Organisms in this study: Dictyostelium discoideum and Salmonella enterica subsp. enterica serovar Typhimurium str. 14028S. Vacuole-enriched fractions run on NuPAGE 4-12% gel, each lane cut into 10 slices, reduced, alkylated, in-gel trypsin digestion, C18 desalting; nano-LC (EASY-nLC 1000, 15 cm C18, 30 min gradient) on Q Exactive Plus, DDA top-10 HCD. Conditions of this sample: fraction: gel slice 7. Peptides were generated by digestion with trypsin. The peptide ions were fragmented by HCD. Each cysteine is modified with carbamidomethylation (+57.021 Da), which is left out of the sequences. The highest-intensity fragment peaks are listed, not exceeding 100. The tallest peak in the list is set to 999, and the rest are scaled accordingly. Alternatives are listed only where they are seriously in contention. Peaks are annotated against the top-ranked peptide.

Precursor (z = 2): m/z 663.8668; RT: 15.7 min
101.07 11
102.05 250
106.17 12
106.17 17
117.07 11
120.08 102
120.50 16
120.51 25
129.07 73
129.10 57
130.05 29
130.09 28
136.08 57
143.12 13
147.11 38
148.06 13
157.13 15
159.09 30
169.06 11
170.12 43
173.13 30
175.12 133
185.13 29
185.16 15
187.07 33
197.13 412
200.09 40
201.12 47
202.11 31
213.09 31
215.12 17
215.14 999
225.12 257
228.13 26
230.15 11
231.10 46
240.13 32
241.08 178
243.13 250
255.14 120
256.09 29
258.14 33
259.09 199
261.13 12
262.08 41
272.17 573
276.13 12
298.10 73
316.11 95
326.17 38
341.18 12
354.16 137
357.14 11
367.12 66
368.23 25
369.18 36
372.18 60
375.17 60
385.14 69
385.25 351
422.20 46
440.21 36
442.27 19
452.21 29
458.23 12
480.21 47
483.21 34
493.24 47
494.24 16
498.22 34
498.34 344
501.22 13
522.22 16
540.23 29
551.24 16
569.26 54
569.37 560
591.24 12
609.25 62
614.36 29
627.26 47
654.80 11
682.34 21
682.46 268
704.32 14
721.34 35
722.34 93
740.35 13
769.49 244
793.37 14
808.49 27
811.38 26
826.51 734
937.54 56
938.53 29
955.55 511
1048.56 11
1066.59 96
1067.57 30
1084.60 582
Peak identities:
| m/z | ion |
|---|---|
| 175.12 | y1 |
| 272.17 | y2 |
| 385.25 | y3 |
| 498.34 | y4 |
| 569.37 | y5 |
| 682.46 | y6 |
| 769.49 | y7 |
| 826.51 | y8 |
| 955.55 | y9 |
| 1084.60 | y10 |
| 243.13 | b2 |
| 372.18 | b3 |
| 501.22 | b4 |
| 255.14 | y2-NH3 |
| 368.23 | y3-NH3 |
| 808.49 | y8-H2O |
| 937.54 | y9-H2O |
| 938.53 | y9-NH3 |
| 1066.59 | y10-H2O |
| 1067.57 | y10-NH3 |
| 225.12 | b2-H2O |
| 354.16 | b3-H2O |
| 483.21 | b4-H2O |
| 540.23 | b5-H2O |
| 627.26 | b6-H2O |
| 740.35 | b7-H2O |
| 811.38 | b8-H2O |
| 102.05 | a1 |
| 215.14 | a2 |
| 157.13 | LA-CO internal |
| 169.06 | EG-H2O internal |
| 173.13 | SL-CO internal |
| 185.13 | LA internal |
| 187.07 | EG internal |
| 201.12 | SL internal |
| 231.10 | EE-CO internal |
| 240.13 | GSL-H2O internal |
| 241.08 | EE-H2O internal |
| 258.14 | GSL internal |
| 259.09 | EE internal |
| 298.10 | EEG-H2O internal |
| 316.11 | EEG internal |
Possible identities:
1. EIEEGSLALLPR - near certain, 99%
Modified residues: none; Chemical formula: C58H99N15O20; Theoretical neutral mass: 1325.7191 Da; Precursor mass error: -0.0 ppm; Share of listed intensity explained: 77%; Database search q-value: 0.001; Taxon: Dictyostelium discoideum; Observed mass: 1325.719 Da; Order taken from the database: E1-I2